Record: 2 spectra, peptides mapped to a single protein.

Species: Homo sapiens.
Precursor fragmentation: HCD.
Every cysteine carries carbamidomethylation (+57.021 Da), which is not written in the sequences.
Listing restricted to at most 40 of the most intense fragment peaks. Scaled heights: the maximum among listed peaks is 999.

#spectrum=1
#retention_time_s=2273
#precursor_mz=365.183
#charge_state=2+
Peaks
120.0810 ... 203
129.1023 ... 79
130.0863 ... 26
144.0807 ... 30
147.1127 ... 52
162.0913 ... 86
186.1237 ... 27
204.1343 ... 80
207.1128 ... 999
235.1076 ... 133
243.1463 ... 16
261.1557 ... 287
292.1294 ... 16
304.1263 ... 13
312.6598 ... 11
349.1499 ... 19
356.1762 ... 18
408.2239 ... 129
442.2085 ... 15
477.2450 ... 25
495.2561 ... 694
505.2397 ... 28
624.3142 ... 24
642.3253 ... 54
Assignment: SFSFGGK, confident
Annotated peaks:
120.0810: Imm-F
129.1023: y1-H2O
130.0863: y1-NH3
147.1127: y1
186.1237: y2-H2O
204.1343: y2
207.1128: a2
235.1076: b2
243.1463: y3-H2O
261.1557: y3
292.1294: internal-SFG
304.1263: b3-H2O
312.6598: y6-H2O^2
349.1499: internal-SFGG
356.1762: precursor-H2O^2
408.2239: y4
477.2450: y5-H2O
495.2561: y5
624.3142: y6-H2O
642.3253: y6

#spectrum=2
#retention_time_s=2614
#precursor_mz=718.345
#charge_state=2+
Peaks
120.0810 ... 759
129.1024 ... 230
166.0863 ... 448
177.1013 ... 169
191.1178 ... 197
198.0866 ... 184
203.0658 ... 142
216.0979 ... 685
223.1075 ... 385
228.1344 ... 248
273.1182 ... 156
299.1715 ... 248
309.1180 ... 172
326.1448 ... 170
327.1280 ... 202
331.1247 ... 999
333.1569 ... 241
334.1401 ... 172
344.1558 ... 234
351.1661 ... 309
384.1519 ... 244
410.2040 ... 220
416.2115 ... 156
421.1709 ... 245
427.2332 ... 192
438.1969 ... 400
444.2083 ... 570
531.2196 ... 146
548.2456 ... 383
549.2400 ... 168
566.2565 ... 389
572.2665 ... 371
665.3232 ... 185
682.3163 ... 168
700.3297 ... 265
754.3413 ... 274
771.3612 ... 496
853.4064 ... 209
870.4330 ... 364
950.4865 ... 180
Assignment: SDQLQQAVQSQGF, confident
Annotated peaks:
120.0810: Imm-F
166.0863: y1
198.0866: internal-QS-H2O
203.0658: b2
216.0979: internal-QS
223.1075: y2
228.1344: internal-VQ
273.1182: internal-SQG
299.1715: internal-QAV
326.1448: internal-QSQ-H2O
331.1247: b3
333.1569: y3-H2O
334.1401: y3-NH3
344.1558: internal-QSQ
351.1661: y3
416.2115: a4
421.1709: y4-NH3
427.2332: internal-QQAV
438.1969: y4
444.2083: b4
548.2456: y5-H2O
566.2565: y5
572.2665: b5
665.3232: y6
682.3163: b6-H2O
700.3297: b6
754.3413: b7-NH3
771.3612: b7
853.4064: b8-NH3
870.4330: b8

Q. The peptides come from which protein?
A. Protein transport protein Sec31A (SEC31A, O94979).

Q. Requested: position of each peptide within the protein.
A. SFSFGGK (397-403), SDQLQQAVQSQGF (442-454).

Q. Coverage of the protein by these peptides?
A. Coverage 2% (20/1220 residues).